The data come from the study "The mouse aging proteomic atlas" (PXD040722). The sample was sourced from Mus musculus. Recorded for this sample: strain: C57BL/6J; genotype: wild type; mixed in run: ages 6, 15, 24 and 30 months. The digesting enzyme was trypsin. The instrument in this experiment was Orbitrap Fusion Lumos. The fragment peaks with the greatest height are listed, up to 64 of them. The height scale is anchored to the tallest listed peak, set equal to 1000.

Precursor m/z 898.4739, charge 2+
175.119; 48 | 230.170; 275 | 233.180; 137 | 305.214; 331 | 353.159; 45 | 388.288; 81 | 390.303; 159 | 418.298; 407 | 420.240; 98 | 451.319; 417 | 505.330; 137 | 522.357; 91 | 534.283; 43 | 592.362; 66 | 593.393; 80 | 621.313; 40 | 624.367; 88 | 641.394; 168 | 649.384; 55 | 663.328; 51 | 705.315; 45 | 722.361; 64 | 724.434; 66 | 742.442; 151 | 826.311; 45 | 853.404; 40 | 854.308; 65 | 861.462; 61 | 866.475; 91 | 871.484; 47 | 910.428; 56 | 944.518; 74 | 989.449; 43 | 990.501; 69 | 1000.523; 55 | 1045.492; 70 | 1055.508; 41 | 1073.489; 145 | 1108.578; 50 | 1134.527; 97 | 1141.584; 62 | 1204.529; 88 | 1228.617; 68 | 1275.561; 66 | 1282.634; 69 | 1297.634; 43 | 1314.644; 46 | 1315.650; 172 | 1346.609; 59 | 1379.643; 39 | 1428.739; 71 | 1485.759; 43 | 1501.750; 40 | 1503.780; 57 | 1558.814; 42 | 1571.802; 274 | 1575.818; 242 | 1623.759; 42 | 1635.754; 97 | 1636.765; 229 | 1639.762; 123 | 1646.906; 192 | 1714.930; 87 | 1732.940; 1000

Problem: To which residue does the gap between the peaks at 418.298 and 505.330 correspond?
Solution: The interval measures 87.032 and matches serine (S), residue mass 87.032.

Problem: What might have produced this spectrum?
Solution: (tmtpro)-LSSGM(ox)EETW(kyn)K(tmtpro) 90%

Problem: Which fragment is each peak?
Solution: 305.214 whole tag, 390.303 a1, 418.298 b1, 451.319 y1, 505.330 b2, 592.362 b3, 624.367 y2-NH3, 641.394 y2, 649.384 b4, 724.434 y3-H2O, 742.442 y3, 861.462 b6-CH4SO, 866.475 parent-CH4SO^2, 871.484 y4, 990.501 b7-CH4SO, 1000.523 y5, 1314.644 y9-CH4SO